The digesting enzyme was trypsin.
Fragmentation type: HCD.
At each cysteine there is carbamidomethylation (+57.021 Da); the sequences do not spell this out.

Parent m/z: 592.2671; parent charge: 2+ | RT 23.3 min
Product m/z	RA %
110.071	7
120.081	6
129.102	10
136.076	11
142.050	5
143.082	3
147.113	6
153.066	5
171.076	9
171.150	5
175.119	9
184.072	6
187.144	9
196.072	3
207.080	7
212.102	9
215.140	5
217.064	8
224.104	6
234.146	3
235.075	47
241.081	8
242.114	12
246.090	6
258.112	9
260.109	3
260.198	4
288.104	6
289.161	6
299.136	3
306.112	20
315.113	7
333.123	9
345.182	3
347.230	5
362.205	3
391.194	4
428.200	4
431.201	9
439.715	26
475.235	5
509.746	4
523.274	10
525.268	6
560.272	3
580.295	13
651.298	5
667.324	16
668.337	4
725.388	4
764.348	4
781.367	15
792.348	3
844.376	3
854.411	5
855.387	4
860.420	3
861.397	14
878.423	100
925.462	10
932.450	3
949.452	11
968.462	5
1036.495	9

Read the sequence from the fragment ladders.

The precursor ion (m/z 592.2671, charge 2+) has a neutral mass of 1182.520 Da.

y ions, from the C-terminus, starting at water plus a proton (19.018):
y1 175.119: +156.101 = R
y2 289.161: +114.042 = N
y4 523.274: +234.113 = a gap that fits A + Y, or F + S, or H + P (order open)
y5 580.295: +57.021 = G
y6 667.324: +87.029 = S
y7 781.367: +114.043 = N
y8 878.423: +97.056 = P
y9 949.452: +71.029 = A
y10 1036.495: +87.043 = S
Final y -> MH+: 147.03 = M(+15.99)

b ladder as read from the N-terminus, with a proton (1.007) as the base:
b2 235.075: +234.068 = a gap that fits M(+15.99) + S (order open)
b3 306.112: +71.037 = A

These singly charged ions give only part of the sequence: M[Oxidation]SAPNSG<gap 234.113>NR.

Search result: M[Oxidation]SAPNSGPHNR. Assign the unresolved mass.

- PH: calculated 234.112, observed 234.113
The peptide's calculated mass is 1182.520 Da.

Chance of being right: 0.99
Interpreted peaks: {"Imm-H": 110.071, "b2-CH4SO": 171.076, "y1": 175.119, "a2": 207.080, "int. PN": 212.102, "b2-H2O": 217.064, "b2": 235.075, "b3-CH4SO": 242.114, "b3-H2O": 288.104, "y2": 289.161, "int. PNS": 299.136, "b3": 306.112, "y8-NH3++": 431.201, "y8++": 439.715, "y9++": 475.235, "y10-H2O++": 509.746, "y4": 523.274, "precursor-CH4SO++": 560.272, "y5": 580.295, "y6": 667.324, "y7-NH3": 764.348, "y7": 781.367, "y8-H2O": 860.420, "y8-NH3": 861.397, "y8": 878.423, "y9": 949.452, "y10": 1036.495}